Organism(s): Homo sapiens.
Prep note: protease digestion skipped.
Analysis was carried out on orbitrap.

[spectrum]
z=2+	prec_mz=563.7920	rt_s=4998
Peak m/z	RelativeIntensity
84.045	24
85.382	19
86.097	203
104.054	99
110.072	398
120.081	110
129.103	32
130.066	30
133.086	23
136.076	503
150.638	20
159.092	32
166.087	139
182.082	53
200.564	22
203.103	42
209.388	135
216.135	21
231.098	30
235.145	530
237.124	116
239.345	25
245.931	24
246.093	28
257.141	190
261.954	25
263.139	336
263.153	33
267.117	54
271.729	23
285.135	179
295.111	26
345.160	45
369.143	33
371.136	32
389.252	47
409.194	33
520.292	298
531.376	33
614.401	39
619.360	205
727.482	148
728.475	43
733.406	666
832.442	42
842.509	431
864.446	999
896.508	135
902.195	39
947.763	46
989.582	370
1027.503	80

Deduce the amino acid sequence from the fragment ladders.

Neutral precursor mass: 1125.569 Da, from m/z 563.7920 at charge 2+.

y series, read from the C-terminus, starting from water plus a proton (19.018):
y? 389.252: +370.234 = a stretch that the mass alone does not identify
y? 520.292: +131.040 = M
y? 619.360: +99.068 = V
y? 733.406: +114.046 = N
y? 864.446: +131.040 = M
y? 1027.503: +163.057 = Y
The gap from the last y ion to the whole peptide (MH+) is 99.07, which corresponds to V

Result: VYMNVM[370.234], incomplete where a mass is shown.

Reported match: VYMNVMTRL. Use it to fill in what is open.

TRL accounts for the 370.234 gap (calc. 370.233).
Total: 1125.567 Da calculated, 1125.569 Da from the precursor.

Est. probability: 0.99
Labelled peaks:
389.252 → y3
520.292 → y4
619.360 → y5
733.406 → y6
864.446 → y7
1027.503 → y8
263.139 → b2
235.145 → a2
246.093 → int(MN)
267.117 → int(YM-CO)
295.111 → int(YM)
345.160 → int(MNV)
86.097 → immonium L/I
104.054 → immonium M
136.076 → immonium Y